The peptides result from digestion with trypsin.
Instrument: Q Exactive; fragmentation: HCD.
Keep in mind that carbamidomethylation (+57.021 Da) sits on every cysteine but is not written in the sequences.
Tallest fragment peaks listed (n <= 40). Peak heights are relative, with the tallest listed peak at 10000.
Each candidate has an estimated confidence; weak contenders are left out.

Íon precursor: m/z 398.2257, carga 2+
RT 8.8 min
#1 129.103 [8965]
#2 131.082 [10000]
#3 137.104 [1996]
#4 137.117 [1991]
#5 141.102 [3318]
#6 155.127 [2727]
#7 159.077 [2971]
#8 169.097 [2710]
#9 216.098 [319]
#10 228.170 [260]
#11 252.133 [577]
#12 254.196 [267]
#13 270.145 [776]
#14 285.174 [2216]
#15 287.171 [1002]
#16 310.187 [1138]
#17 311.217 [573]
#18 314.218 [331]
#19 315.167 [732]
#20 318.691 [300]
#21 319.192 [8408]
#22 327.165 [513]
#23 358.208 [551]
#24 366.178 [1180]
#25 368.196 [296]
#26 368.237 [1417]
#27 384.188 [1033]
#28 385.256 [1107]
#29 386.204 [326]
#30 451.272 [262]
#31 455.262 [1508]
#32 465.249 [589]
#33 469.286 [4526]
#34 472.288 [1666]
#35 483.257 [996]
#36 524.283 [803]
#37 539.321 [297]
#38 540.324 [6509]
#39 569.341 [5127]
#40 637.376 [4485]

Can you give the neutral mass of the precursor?
794.437 Da, calculated as (m/z − 1.00728) × 2.

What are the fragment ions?
155.127 (y1 +K(+8.01)); 254.196 (y2 +V); 311.217 (y3 +G); 368.237 (y4 +G); 469.286 (y5 +T); 540.324 (y6 +A); 637.376 (y7 +P); 319.192 (y7++); 159.077 (b2 +SA); 327.165 (b4 +PA); 137.117 (y1-H2O); 451.272 (y5-H2O); 310.187 (y7-H2O++); 131.082 (a2); 141.102 (int(AP-CO)); 169.097 (int(AP)); 216.098 (int(TGG)); 252.133 (int(PAT-H2O)); 270.145 (int(PAT)); 315.167 (int(TGGV)); 384.188 (int(PATGG)); 483.257 (int(PATGGV))

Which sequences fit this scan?
1. SAPATGGVK(+8.01) (confidence 99%)

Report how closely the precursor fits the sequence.
Using the theoretical m/z of 398.2262, one obtains an error of -1.2 ppm.

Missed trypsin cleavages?
None were missed.

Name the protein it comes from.
Histone H3.1 (H3C1, P68431), residues 29 to 37; number of other genes with the same peptide: 3.